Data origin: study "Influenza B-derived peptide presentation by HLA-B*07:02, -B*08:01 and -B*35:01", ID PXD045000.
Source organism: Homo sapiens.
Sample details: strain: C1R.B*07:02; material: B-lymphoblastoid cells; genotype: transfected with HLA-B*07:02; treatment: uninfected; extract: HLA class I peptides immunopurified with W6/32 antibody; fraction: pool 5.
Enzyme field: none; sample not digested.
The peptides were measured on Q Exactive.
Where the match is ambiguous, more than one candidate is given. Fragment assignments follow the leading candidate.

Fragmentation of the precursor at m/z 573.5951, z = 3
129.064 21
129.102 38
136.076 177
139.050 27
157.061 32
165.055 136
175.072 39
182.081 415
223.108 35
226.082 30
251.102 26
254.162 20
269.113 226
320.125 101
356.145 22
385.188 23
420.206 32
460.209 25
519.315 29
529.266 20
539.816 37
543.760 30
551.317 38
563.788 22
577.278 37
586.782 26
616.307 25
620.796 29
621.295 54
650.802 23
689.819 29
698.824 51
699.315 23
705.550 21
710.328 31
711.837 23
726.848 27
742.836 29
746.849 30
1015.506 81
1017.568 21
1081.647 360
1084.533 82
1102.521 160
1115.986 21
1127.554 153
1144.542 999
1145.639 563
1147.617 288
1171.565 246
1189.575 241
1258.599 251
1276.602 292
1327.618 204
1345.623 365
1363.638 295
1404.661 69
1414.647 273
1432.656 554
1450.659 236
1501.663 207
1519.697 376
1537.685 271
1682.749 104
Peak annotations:
y1 +Y: 182.081
y2 +S: 269.113
y3 +S: 356.145
b10: 1015.506
b12 +SS: 1189.575
b13 +S: 1276.602
b14 +S: 1363.638
b15 +S: 1450.659
b16 +S: 1537.685
y2-H2O: 251.102
b11-H2O: 1084.533
b12-H2O: 1171.565
b12-NH3++: 586.782
b13-H2O: 1258.599
b14-H2O: 1345.623
b15-H2O: 1432.656
b16-H2O: 1519.697
int(SS-H2O): 157.061
int(SS): 175.072
int(PR): 254.162
imm(Y): 136.076
Proposed peptide: KPRNQGGYGGSSSSSSY
Assignment confidence: good, 90%
Modifications: none | Elemental formula: C70H107N23O28 | Monoisotopic mass: 1717.7656 Da | Backbone bonds with an ion: 6 of 16 | Order taken from the database: K1-G10